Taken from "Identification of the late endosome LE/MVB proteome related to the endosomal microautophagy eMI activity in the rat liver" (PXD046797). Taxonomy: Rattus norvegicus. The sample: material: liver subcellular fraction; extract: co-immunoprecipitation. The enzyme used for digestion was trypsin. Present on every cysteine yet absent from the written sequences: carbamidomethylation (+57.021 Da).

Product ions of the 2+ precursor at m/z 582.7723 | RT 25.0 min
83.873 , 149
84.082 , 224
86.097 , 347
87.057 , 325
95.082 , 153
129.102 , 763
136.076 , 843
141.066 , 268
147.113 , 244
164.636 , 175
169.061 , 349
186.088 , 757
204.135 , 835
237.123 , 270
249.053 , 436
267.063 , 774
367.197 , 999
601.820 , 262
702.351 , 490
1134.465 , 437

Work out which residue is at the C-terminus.
Lysine [K].

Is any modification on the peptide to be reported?
No, nothing to report.

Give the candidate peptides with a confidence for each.
ANNYATYYGK, probability 99%

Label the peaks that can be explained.
imm K-NH3 = 84.08 | imm N = 87.06 | y(1)-H2O = 129.10 | imm Y = 136.08 | y(1) = 147.11 | b(2)-NH3 = 169.06 | b(2) = 186.09 | y(2) = 204.14 | y(3) = 367.20 | y(6) = 702.35

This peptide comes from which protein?
Ig-like domain-containing protein (A0ABK0LLE7), residues 81 to 90; it is shared, with other genes numbering 1.